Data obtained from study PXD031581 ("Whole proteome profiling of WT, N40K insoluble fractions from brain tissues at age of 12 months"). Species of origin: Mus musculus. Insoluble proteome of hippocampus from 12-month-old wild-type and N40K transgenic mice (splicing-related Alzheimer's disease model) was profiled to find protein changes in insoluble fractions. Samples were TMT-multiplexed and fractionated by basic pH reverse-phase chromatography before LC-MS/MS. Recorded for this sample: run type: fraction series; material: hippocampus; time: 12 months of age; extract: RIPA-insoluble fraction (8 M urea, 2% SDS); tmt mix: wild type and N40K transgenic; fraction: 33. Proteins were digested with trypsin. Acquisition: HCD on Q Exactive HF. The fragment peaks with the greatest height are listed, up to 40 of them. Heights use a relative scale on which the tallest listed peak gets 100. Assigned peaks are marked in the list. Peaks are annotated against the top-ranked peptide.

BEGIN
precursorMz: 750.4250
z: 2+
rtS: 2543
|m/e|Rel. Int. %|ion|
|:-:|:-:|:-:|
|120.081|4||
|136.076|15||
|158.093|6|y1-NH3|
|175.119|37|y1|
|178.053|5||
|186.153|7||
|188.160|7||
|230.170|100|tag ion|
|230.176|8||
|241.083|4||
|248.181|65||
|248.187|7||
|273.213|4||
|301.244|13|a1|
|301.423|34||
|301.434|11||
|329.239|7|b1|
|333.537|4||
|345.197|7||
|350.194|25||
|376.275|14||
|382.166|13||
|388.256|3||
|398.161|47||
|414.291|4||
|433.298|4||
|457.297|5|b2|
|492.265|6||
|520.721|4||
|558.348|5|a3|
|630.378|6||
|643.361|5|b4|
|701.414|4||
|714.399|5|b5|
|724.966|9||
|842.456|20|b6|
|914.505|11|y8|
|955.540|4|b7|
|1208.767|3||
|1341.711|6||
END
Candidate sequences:
- [TMT6plex]-VQEGAQILQER (99%)
Mods: a TMT 6/10/11-plex tag on the N-terminus; Mass error: +3.2 ppm; Matched intensity: 40%; From protein: E3 ubiquitin-protein ligase TRIM62 (Trim62, Q80V85); Position in protein: 225-235; Precursor neutral mass: 1498.835 Da; Residues the ladder does not order: L8-E10